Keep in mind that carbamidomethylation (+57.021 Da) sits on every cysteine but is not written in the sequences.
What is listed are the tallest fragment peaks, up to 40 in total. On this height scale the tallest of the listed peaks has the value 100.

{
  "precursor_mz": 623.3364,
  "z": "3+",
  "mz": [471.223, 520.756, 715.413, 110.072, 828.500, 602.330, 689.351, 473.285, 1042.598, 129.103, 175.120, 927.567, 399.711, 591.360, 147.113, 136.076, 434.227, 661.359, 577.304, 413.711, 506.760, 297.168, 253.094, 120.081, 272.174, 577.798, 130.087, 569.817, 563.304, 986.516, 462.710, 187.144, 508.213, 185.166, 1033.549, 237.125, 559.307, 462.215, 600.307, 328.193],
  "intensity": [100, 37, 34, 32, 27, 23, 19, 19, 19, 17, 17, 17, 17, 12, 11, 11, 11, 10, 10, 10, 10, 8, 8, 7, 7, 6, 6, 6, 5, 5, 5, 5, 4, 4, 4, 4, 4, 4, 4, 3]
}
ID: (+26.02)-GGRHPSAHDVILEGAGLR
P(correct): 85%
Other possibilities: none of these, probability 15%
Modified residues: an acetaldehyde adduct on the N-terminus; Calculated monoisotopic mass: 1866.9813 Da; Precursor error: +3.3 ppm; Backbone bonds with an ion: 10 of 17; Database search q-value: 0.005; Protein: Laminin subunit gamma-2 (LAMC2, Q13753); Location: 278-295; Observed mass: 1866.987 Da; Stretches of unproven order: G1-R3, P5-A7, G14-L17
Annotated peaks: 110.072 immonium H | 175.120 y1 | 253.094 internal HD | 297.168 b3 | 413.711 b8 2+ | 434.227 b4 | 462.215 b9-H2O 2+ | 462.710 b9-NH3 2+ | 471.223 b9 2+ | 473.285 y5 | 520.756 b10 2+ | 577.304 b11 2+ | 600.307 b6-H2O | 602.330 y6 | 661.359 a7 | 689.351 b7 | 715.413 y7 | 828.500 y8 | 927.567 y9 | 1042.598 y10

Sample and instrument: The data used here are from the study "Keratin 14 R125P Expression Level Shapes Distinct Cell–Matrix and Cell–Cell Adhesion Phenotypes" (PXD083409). Species sampled: Homo sapiens. Sample details: material: integrin adhesion complexes from keratinocytes; time: 72 h culture; extract: DTBP-crosslinked integrin adhesion complex isolation, in-gel trypsin digestion. Digestion of the proteins employed trypsin. The measurements were made on Q Exactive HF.